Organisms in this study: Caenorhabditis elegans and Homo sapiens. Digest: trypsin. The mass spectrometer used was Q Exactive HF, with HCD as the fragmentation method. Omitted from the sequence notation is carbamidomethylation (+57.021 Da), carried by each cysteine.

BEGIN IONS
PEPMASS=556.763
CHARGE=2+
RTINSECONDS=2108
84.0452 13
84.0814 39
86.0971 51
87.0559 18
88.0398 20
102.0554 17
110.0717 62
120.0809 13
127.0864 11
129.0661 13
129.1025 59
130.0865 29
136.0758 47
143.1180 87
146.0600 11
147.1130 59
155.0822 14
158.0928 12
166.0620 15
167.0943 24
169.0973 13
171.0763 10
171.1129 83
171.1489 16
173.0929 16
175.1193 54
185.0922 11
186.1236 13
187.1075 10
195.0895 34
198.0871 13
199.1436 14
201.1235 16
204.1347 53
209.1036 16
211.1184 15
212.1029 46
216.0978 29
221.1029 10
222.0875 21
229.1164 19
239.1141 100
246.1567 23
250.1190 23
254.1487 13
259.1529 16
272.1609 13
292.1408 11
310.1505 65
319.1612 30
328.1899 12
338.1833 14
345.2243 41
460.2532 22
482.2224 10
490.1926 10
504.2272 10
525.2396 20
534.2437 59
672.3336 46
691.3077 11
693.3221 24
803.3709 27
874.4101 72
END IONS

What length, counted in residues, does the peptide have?
Its length is 10 residues.

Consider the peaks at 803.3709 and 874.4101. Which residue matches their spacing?
Here the gap is 71.0392, a match for alanine (A) with its residue mass of 71.0371.

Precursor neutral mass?
By the relation M = (m/z − 1.00728) × 2, M is 1111.511 Da.

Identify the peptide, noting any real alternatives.
THAMPDDLGR [secure]

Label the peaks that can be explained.
y1	175.1193
y3	345.2243
y4	460.2532
y6	672.3336
y7	803.3709
y8	874.4101
b2	239.1141
b3	310.1505
y1-NH3	158.0928
b2-H2O	221.1029
b3-H2O	292.1408
a2	211.1184
L/I immonium	86.0971
D immonium	88.0398
H immonium	110.0717

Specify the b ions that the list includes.
b2 and b3.

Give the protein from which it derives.
Spectrin beta chain (unc-70, E0AHA7, Caenorhabditis elegans), residues 1884 to 1893.

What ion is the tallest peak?
m/z 239.1141, ion b2, the first 2 residues (TH), charge 1+.

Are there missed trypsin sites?
None present.